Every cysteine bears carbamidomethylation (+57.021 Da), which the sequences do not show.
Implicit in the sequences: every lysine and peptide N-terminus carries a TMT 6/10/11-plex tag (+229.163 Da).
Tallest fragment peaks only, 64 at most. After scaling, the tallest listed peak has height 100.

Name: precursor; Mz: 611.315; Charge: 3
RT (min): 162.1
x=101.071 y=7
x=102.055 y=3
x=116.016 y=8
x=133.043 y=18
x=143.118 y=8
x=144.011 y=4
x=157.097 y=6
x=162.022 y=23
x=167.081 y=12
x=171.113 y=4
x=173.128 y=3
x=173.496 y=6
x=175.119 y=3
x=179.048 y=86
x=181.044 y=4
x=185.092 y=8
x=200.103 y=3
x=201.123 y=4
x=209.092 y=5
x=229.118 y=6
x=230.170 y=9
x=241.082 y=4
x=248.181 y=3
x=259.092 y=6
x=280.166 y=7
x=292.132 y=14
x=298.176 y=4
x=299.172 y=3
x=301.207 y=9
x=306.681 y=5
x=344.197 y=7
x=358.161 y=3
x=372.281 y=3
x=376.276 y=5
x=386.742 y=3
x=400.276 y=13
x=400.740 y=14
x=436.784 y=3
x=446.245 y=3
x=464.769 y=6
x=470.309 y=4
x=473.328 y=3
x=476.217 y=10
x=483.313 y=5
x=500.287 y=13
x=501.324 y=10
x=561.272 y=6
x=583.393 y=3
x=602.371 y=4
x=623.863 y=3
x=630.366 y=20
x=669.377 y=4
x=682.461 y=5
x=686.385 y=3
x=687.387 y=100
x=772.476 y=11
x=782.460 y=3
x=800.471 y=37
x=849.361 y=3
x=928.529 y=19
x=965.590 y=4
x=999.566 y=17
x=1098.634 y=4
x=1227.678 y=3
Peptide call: AVTEGIQAVEEPSIC [high, 99%]
Elemental formula: C75[13C]4H131N18[15N]O28S
Matched intensity: 77%
Bonds covered: 13 of 14
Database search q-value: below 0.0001
Observed mass: 1830.923 Da
Stretches of unproven order: P12-S13
Annotation:
- y1, 179.048
- y2, 292.132
- y4, 476.217
- b1, 301.207
- b2, 400.276
- b3, 501.324
- b4, 630.366
- b5, 687.387
- b6, 800.471
- b7, 928.529
- b8, 999.566
- b9, 1098.634
- b10, 1227.678
- b3-H2O, 483.313
- b5-H2O, 669.377
- b6-H2O, 782.460
- a2, 372.281
- a3, 473.328
- a4, 602.371
- a6, 772.476
- int GI-CO, 143.118
- int PS-CO, 157.097
- int PS-H2O, 167.081
- int GI, 171.113
- int VT-CO, 173.128
- int PS, 185.092
- int QA, 200.103
- int VT, 201.123
- int VE, 229.118
- int EE-H2O, 241.082
- int EE, 259.092
- int PSI-H2O, 280.166
- int PSI, 298.176
- int GIQ, 299.172
- int VEE, 358.161
- imm(Q), 101.071
- imm(E), 102.055
- imm(C(cam)), 133.043
- whole tag, 230.170

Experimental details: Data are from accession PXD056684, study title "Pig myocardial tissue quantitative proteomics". Source organism: Sus scrofa domesticus. Proteins were cut into peptides with trypsin. Fragment spectra were generated by HCD and measured on Orbitrap Fusion.